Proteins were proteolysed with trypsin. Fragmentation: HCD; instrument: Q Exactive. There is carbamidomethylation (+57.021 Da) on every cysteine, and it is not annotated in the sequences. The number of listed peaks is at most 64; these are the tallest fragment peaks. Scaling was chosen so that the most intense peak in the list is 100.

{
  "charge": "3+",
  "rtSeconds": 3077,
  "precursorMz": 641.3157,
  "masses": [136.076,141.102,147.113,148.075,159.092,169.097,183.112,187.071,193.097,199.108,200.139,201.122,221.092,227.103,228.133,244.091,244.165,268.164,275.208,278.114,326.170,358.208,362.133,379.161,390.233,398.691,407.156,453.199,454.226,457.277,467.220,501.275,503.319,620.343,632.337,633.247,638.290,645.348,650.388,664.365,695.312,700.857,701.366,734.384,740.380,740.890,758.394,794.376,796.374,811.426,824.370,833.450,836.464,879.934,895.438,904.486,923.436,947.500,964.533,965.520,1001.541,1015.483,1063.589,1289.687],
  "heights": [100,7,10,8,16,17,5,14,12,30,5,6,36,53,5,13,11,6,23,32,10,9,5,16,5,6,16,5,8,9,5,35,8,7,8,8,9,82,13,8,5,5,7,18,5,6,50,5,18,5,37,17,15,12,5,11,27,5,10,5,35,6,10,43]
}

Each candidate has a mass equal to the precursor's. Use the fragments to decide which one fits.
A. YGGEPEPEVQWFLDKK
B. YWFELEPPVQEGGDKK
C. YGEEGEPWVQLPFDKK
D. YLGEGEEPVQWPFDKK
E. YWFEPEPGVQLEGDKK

A = YGGEPEPEVQWFLDKK. How many b and y ions match? 16 for A, 4 for B, 5 for C, 4 for D and 4 for E.

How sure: high, 99%
Peaks accounted for:
136.08 imm Y
147.11 y1
159.09 imm W
187.07 internal GE
193.10 a2
199.11 internal EP-28
200.14 internal VQ-28
221.09 b2
227.10 internal EP
228.13 internal VQ
244.09 internal GGE
275.21 y2
278.11 b3
326.17 internal PEV
379.16 a4
390.23 y3
407.16 b4
453.20 internal EPEP
454.23 internal PEVQ
503.32 y4
633.25 b6
645.35 y10(2+)
650.39 y5
700.86 y11-18(2+)
758.39 y12(2+)
836.46 y6
879.93 y15(2+)
947.50 y7-17
964.53 y7
1063.59 y8
1289.69 y10
Probably co-isolated: DLTHGGGWVPAVNYVNPK (3+), giving y2 244.17, y3 358.21, y4 457.28, y5 620.34, b7 638.29, y6 734.38, b8 824.37, y7 833.45, y8 904.49, b9 923.44, y9 1001.54